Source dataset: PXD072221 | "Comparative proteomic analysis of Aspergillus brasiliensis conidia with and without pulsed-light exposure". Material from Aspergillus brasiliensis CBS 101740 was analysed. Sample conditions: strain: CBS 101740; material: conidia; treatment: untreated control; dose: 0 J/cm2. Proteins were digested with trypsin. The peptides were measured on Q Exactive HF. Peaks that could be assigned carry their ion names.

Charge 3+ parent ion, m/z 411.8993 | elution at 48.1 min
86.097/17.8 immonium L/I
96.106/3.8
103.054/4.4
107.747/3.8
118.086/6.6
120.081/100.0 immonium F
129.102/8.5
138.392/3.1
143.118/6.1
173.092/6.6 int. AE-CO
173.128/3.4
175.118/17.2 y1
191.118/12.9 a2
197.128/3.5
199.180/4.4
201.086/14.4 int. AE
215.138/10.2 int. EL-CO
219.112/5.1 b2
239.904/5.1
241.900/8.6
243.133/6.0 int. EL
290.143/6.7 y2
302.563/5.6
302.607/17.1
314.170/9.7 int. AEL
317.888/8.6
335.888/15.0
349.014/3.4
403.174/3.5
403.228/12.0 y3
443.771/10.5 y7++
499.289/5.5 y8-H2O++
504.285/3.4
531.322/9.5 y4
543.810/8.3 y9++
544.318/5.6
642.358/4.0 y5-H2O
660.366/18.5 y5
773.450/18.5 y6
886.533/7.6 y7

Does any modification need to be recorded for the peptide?
No modification to report.

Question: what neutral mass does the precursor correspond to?
Taking the proton mass 1.00728 off the m/z and then multiplying by 3 gives 1232.676 Da.

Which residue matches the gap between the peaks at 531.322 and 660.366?
The separation is 129.044, consistent with glutamate (E) at residue mass 129.043.

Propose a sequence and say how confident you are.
{"FAELLEKIDR": "firm"}

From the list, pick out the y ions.
y1, y2, y3, y4, y5, y6, y7 and y9.

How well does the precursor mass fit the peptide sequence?
Against the calculated m/z of 411.8994, the error is -0.3 ppm.

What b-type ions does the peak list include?
b2.

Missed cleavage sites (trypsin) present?
The count is 1, after K7.